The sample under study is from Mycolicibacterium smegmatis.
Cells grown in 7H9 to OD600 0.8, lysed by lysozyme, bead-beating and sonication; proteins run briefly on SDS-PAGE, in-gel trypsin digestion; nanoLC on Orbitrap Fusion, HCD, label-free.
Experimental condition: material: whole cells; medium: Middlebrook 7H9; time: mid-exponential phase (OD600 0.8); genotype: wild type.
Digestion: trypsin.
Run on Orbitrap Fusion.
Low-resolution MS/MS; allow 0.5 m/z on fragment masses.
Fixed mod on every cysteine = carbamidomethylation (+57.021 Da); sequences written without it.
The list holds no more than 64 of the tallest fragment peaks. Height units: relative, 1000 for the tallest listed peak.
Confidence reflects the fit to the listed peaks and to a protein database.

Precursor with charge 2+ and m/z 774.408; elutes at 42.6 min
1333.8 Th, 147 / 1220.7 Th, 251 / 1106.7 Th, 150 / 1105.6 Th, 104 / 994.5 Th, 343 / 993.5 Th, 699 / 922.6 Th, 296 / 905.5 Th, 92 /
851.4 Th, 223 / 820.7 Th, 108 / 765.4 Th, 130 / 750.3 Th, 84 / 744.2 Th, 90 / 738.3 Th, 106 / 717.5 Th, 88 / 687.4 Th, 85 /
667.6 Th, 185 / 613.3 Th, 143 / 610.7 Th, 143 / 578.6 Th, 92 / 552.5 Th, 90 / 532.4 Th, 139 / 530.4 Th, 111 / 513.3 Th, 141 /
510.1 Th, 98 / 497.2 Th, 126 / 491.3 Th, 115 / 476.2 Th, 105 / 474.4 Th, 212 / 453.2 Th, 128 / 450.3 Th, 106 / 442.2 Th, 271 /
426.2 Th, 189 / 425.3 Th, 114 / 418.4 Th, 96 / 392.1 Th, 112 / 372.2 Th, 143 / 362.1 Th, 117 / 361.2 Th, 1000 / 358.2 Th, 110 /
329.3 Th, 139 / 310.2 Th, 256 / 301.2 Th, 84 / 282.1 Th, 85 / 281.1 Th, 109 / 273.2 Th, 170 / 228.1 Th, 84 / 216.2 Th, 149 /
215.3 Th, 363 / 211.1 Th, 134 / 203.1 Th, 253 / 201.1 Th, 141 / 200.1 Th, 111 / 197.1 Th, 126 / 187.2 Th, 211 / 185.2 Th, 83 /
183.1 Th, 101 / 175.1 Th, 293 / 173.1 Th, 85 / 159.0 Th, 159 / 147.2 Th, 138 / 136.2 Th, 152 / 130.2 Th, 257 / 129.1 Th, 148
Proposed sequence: LTLNIAATHHDWR
Reliability: high
Lower-ranked matches: none in contention
Modified residues: none
Calculated mass: 1546.8005 Da
Bonds covered: 11 of 12
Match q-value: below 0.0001
Protein: P40 protein (MSMEG_0261, A0QP38)
Precursor neutral mass: 1546.801 Da
Marked peaks: 175.1 [y1 +R] | 361.2 [y2 +W] | 476.2 [y3 +D] | 613.3 [y4 +H] | 750.3 [y5 +H] | 851.4 [y6 +T] | 922.6 [y7 +A] | 993.5 [y8 +A] | 1106.7 [y9 +I] | 1220.7 [y10 +N] | 1333.8 [y11 +L] | 667.6 [y11++] | 215.3 [b2 +LT] | 442.2 [b4 +LN] | 905.5 [y7-NH3] | 197.1 [b2-H2O] | 310.2 [b3-H2O] | 425.3 [b4-NH3] | 187.2 [a2] | 765.4 [precursor-H2O++] | 159.0 [immonium W] | 362.1 [y2 isotope] | 994.5 [y8 isotope]